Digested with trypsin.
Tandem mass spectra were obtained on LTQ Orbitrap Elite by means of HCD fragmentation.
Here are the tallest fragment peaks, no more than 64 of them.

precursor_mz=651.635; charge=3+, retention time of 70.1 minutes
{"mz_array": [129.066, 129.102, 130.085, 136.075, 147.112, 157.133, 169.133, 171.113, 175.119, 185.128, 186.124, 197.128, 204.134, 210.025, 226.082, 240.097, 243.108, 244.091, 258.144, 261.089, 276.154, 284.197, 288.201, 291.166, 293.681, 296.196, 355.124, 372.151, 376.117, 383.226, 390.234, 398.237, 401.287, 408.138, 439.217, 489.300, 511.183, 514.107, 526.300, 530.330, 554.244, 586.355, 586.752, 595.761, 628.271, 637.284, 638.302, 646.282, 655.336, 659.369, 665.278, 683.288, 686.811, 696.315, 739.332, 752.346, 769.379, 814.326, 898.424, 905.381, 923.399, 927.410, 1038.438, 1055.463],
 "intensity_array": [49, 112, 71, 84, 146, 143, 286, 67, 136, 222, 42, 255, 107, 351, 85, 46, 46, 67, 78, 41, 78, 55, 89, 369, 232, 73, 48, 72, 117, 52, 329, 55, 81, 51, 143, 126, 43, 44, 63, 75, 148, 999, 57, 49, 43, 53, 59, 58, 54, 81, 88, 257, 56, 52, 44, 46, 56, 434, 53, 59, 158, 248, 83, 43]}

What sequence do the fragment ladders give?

The precursor at m/z 651.635, charge 3+, has a neutral mass of 1951.883 Da.

y-ion series, C-terminus onward, starting at 19.018 (water plus a proton):
y1 147.112: +128.094 = K
y2 276.154: +129.042 = E
y3 439.217: +163.063 = Y
y4 554.244: +115.027 = D
y5 683.288: +129.044 = E
y6 814.326: +131.038 = M
y7 927.410: +113.084 = L/I
y8 1055.463: +128.053 = Q
Gap between the last y ion and the whole peptide (MH+): 897.43 = a gap, left open

b fragments, read from the N-terminus, starting with one proton (1.007):
b2 185.128: +184.121 = a gap that could be A + L/I
b3 284.197: +99.069 = V
b4 398.237: +114.040 = N
b5 526.300: +128.063 = Q
b6 655.336: +129.036 = E
b7 769.379: +114.043 = N
b8 898.424: +129.045 = E

Sequence with mass gaps: [184.121]VNQENEQLMEDYEK. Any L could be I.

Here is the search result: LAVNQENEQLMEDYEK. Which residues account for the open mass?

LA accounts for the 184.121 gap (calc. 184.121).
Whole peptide: calculated 1951.883 Da, measured 1951.883.

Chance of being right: 99%
What each peak is: {"147.112": "y1", "276.154": "y2", "439.217": "y3", "554.244": "y4", "683.288": "y5", "814.326": "y6", "927.410": "y7", "1055.463": "y8", "185.128": "b2", "284.197": "b3", "398.237": "b4", "526.300": "b5", "655.336": "b6", "769.379": "b7", "898.424": "b8", "129.102": "y1-H2O", "130.085": "y1-NH3", "258.144": "y2-H2O", "665.278": "y5-H2O", "1038.438": "y8-NH3", "752.346": "b7-NH3", "157.133": "a2", "372.151": "internal NQE", "376.117": "internal MED", "408.138": "internal EDY", "136.075": "imm(Y)"}